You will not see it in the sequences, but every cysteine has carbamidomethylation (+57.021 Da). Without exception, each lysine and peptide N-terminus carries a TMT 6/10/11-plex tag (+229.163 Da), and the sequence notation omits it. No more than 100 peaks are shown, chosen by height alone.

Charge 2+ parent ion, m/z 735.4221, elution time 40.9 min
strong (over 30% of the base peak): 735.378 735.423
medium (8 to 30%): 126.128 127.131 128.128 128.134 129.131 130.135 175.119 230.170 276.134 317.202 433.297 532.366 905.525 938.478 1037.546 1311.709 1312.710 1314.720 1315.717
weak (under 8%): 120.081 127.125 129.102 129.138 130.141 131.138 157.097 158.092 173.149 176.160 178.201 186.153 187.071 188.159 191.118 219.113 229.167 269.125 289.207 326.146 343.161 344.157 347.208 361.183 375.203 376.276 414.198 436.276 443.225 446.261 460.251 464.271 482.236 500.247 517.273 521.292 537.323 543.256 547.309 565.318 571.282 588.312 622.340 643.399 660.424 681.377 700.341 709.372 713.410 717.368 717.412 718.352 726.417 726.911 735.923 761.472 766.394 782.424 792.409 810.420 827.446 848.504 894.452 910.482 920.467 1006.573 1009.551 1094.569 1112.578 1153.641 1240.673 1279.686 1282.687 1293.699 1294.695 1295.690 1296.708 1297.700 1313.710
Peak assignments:
376.276,y1
433.297,y2
532.366,y3
660.424,y4
761.472,y5
848.504,y6
905.525,y7
1006.573,y8
1153.641,y9
317.202,b1
464.271,b2
565.318,b3
622.340,b4
709.372,b5
810.420,b6
938.478,b7
1037.546,b8
1094.569,b9
643.399,y4-NH3
446.261,b2-H2O
547.309,b3-H2O
792.409,b6-H2O
920.467,b7-H2O
289.207,a1
436.276,a2
537.323,a3
681.377,a5
782.424,a6
910.482,a7
1009.551,a8
726.417,prec-H2O++
735.423,prec++
129.102,internal VG-CO
157.097,internal VG
120.081,F immonium
230.170,whole tag
126.128,reporter
127.125,reporter
127.131,reporter
128.128,reporter
128.134,reporter
129.131,reporter
129.138,reporter
130.135,reporter
130.141,reporter
131.138,reporter
735.923,prec++ M+1
Rank 1: SFTGSTQVGK (0.99)
Calculated mass: 1468.8291 Da | Mass error: +0.3 ppm | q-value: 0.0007 | Protein match: Alpha-aminoadipic semialdehyde dehydrogenase (Aldh7a1, Q9DBF1) | Position in protein: 271-280 | Precursor neutral mass: 1468.830 Da | Order not fixed by the main ion series: none

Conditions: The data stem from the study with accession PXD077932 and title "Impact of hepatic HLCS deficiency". Source organism: Mus musculus. The sample: run type: fraction series; material: liver; genotype: Hlcs floxed; time: 24 h fasted; tmt mix: eGFP-injected control and iCre-injected Hlcs liver knockout; fraction: 8. Peptides were generated by digestion with trypsin. Measured on Orbitrap Fusion Lumos (HCD).